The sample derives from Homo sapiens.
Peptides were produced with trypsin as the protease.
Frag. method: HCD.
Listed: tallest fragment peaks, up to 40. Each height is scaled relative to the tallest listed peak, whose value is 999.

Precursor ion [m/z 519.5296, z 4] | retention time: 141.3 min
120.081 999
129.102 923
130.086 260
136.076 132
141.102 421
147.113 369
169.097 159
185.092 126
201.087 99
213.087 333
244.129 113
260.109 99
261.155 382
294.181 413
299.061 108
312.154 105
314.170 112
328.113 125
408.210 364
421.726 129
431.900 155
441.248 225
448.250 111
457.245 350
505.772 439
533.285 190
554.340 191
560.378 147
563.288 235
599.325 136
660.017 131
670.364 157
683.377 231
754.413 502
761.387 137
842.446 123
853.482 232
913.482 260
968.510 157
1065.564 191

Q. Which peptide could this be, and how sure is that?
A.
* PAGGRAGSLKDPDVAELFFK (prob. 0.99)

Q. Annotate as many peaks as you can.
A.
120.081	imm(F)
129.102	y1-H2O
130.086	y1-NH3
141.102	a2
147.113	y1
169.097	b2
185.092	int. DP-CO
201.087	int. AE
213.087	int. DP
244.129	int. KD
294.181	y2
312.154	int. PDV
314.170	int. AEL
328.113	int. DPD
408.210	b13³⁺
441.248	y3
505.772	b11²⁺
533.285	y9²⁺
554.340	y4
660.017	y19³⁺
683.377	y5
754.413	y6
761.387	b16²⁺
853.482	y7
968.510	y8
1065.564	y9

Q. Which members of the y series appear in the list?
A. y1, y2, y3, y4, y5, y6, y7, y8, y9 and y19.

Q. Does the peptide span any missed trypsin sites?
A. 2; cleavage was missed after R5 and K10.

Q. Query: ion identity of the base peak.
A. At m/z 120.081 the ion is imm(F), which denotes the immonium ion of phenylalanine.